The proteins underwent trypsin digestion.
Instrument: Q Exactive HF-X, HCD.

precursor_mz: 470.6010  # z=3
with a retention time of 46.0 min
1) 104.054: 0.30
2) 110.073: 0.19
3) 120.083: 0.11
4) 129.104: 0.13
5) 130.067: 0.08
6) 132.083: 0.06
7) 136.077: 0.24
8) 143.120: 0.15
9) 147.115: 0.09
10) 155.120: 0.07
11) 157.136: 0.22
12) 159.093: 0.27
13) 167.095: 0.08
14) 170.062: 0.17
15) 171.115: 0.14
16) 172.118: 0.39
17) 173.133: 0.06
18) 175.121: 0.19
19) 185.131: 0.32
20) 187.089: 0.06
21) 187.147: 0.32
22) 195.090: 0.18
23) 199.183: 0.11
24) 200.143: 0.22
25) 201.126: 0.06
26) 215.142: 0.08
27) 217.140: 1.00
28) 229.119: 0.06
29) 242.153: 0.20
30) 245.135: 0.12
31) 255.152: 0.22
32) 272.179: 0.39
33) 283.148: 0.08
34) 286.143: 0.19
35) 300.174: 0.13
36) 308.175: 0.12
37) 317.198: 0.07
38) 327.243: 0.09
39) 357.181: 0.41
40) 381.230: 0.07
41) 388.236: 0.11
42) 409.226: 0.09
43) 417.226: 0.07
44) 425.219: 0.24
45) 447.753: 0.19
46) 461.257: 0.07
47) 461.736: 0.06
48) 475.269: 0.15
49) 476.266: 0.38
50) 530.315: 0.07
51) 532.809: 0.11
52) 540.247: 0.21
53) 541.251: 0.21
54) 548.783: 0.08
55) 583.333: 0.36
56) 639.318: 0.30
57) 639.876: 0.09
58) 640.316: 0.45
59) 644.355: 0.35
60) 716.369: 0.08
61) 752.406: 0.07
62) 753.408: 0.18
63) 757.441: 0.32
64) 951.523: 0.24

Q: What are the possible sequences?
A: MITIGHINLQNR [99%]

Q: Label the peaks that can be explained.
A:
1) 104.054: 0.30 imm(M)
2) 110.073: 0.19 imm(H)
3) 120.083: 0.11 n/a
4) 129.104: 0.13 n/a
5) 130.067: 0.08 n/a
6) 132.083: 0.06 n/a
7) 136.077: 0.24 n/a
8) 143.120: 0.15 n/a
9) 147.115: 0.09 n/a
10) 155.120: 0.07 n/a
11) 157.136: 0.22 n/a
12) 159.093: 0.27 n/a
13) 167.095: 0.08 n/a
14) 170.062: 0.17 n/a
15) 171.115: 0.14 n/a
16) 172.118: 0.39 n/a
17) 173.133: 0.06 n/a
18) 175.121: 0.19 y1
19) 185.131: 0.32 n/a
20) 187.089: 0.06 n/a
21) 187.147: 0.32 n/a
22) 195.090: 0.18 n/a
23) 199.183: 0.11 n/a
24) 200.143: 0.22 n/a
25) 201.126: 0.06 n/a
26) 215.142: 0.08 n/a
27) 217.140: 1.00 a2
28) 229.119: 0.06 n/a
29) 242.153: 0.20 n/a
30) 245.135: 0.12 b2
31) 255.152: 0.22 n/a
32) 272.179: 0.39 n/a
33) 283.148: 0.08 n/a
34) 286.143: 0.19 n/a
35) 300.174: 0.13 n/a
36) 308.175: 0.12 n/a
37) 317.198: 0.07 n/a
38) 327.243: 0.09 n/a
39) 357.181: 0.41 n/a
40) 381.230: 0.07 n/a
41) 388.236: 0.11 n/a
42) 409.226: 0.09 TIGH internal
43) 417.226: 0.07 y3
44) 425.219: 0.24 n/a
45) 447.753: 0.19 y7++
46) 461.257: 0.07 n/a
47) 461.736: 0.06 n/a
48) 475.269: 0.15 n/a
49) 476.266: 0.38 y8++
50) 530.315: 0.07 y4
51) 532.809: 0.11 y9++
52) 540.247: 0.21 n/a
53) 541.251: 0.21 n/a
54) 548.783: 0.08 n/a
55) 583.333: 0.36 y10++
56) 639.318: 0.30 n/a
57) 639.876: 0.09 y11++
58) 640.316: 0.45 n/a
59) 644.355: 0.35 y5
60) 716.369: 0.08 n/a
61) 752.406: 0.07 n/a
62) 753.408: 0.18 n/a
63) 757.441: 0.32 y6
64) 951.523: 0.24 y8
Looks chimeric with: GIHSFYNLSAAAR, charge 3, m/z 469.58; its peaks: b2 at 171.115, b3 at 308.175, y3 at 317.198, y4 at 388.236, y5 at 475.269